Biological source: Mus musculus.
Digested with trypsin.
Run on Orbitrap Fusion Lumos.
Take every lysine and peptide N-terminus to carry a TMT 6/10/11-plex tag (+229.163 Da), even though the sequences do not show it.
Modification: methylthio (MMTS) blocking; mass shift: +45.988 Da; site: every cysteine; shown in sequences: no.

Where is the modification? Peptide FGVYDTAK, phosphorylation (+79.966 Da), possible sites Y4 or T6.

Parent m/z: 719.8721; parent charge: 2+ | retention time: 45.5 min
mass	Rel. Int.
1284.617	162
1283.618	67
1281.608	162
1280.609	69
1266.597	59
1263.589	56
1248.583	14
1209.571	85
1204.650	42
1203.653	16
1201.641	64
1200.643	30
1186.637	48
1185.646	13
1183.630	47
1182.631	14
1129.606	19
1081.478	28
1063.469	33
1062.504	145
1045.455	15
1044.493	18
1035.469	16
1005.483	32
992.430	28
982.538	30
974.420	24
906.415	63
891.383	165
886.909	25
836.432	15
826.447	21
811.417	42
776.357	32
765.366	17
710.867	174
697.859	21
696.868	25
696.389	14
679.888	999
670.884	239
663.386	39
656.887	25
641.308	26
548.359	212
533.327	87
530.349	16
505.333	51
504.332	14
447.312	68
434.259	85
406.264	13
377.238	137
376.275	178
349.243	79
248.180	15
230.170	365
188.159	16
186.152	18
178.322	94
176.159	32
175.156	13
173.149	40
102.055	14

Agreement with y3 at 548.359, y4 at 663.386 and b5 at 891.383 is found for Y4 but not for T6. The peptide is FGVY(+79.97)DTAK; the site is Y4.

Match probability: 0.99
Assignments: {"230.170": "cleaved tag", "349.243": "a1", "376.275": "y1", "377.238": "b1", "406.264": "a2", "434.259": "b2", "447.312": "y2", "505.333": "a3", "530.349": "y3-18", "533.327": "b3", "548.359": "y3", "663.386": "y4", "670.884": "precursor-98^2+", "710.867": "precursor-18^2+", "776.357": "b4", "891.383": "b5", "906.415": "y5", "974.420": "b6-18", "992.430": "b6", "1005.483": "y6", "1035.469": "a7", "1044.493": "y7-18", "1045.455": "b7-18", "1062.504": "y7", "1063.469": "b7"}